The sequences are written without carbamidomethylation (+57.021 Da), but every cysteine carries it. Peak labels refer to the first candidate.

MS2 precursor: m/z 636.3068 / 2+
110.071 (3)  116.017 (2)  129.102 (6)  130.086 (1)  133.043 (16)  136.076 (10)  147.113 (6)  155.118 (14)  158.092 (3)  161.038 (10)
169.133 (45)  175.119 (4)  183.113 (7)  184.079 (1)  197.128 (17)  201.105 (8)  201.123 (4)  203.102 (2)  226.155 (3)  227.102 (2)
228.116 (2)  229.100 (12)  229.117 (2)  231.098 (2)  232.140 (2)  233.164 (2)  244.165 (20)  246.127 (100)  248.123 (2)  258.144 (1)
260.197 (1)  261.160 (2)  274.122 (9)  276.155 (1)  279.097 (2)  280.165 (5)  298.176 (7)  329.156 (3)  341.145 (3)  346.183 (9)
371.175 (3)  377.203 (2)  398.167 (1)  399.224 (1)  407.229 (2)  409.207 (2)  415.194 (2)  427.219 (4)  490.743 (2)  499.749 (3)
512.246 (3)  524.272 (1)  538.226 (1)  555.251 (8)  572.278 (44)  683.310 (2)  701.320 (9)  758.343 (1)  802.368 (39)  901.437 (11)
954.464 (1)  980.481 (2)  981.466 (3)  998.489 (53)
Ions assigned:
175.119 y1 +R
232.140 y2 +G
346.183 y3 +N
572.278 y5 +PE
701.320 y6 +E
802.368 y7 +T
901.437 y8 +V
998.489 y9 +P
499.749 y9(2+)
274.122 b2 +CL
371.175 b3 +P
158.092 y1-NH3
329.156 y3-NH3
555.251 y5-NH3
683.310 y6-H2O
980.481 y9-H2O
981.466 y9-NH3
490.743 y9-H2O(2+)
133.043 a1
246.127 a2
169.133 int PV-CO
183.113 int VT-H2O
197.128 int PV
201.123 int VT
203.102 int TE-CO
227.102 int EP
231.098 int TE
280.165 int PVT-H2O
298.176 int PVT
341.145 int PEN
398.167 int PENG
427.219 int PVTE
524.272 int PVTEP
Shortlist:
#1 CLPVTEPENGR: very high, 99%
Modified residues: only the fixed ones
Elemental formula: C52H86N16O19S
Calculated mass: 1270.5976 Da
Precursor error: +1.1 ppm
Intensity explained: 77%
Cleavages seen: 8 of 10
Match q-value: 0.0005
Protein match: Complement factor H (CFH, F7E3H8)
Position in protein: 154-164
Taxon: Equus caballus
Measured neutral mass: 1270.599 Da
Residues the ladder does not order: C1-L2, P7-E8

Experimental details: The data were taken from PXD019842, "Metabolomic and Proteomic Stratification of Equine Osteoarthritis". The biological source of the sample is Equus caballus. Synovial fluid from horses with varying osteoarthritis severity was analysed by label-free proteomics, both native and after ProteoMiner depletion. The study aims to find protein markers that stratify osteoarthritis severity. Conditions of this sample: material: synovial fluid; extract: ProteoMiner depleted. Protease for the digest: trypsin. The instrument in this experiment was Q Exactive.